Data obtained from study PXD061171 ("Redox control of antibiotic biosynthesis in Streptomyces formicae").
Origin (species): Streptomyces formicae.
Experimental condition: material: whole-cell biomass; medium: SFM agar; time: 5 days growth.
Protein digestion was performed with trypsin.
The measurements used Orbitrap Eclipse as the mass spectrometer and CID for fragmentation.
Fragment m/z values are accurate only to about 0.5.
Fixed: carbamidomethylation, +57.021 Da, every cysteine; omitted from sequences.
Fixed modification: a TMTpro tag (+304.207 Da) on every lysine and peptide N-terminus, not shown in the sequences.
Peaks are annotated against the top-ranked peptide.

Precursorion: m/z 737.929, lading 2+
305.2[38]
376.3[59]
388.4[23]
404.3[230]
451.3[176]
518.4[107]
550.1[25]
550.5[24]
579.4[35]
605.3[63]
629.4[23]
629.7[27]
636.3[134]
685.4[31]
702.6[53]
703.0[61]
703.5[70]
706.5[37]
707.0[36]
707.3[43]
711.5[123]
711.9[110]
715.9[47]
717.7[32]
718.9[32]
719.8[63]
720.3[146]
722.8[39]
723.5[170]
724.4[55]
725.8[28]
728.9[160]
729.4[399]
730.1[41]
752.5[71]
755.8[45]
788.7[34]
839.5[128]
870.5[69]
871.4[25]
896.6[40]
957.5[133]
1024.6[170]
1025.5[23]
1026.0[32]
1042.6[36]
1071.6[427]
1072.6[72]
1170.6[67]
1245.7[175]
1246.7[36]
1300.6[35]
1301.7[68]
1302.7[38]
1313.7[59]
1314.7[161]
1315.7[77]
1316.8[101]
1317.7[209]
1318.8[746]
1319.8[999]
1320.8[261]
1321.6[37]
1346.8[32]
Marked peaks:
451.3  y(1) +K
579.4  y(2) +Q
636.3  y(3) +G
723.5  y(4) +S
870.5  y(5) +F
957.5  y(6) +S
1071.6  y(7) +N
404.3  b(1) +V
518.4  b(2) +N
605.3  b(3) +S
752.5  b(4) +F
839.5  b(5) +S
896.6  b(6) +G
1024.6  b(7) +Q
706.5  y(4)-17
376.3  a(1)
728.9  prec-18(2+)
724.4  y(4) 13C
871.4  y(5) 13C
1025.5  b(7) 13C
1072.6  y(7) 13C
Sequences that fit:
1. VNSFSGQK | 99%
Monoisotopic mass: 1473.8437 Da | Matched intensity: 33% | Backbone bonds with an ion: 7 of 7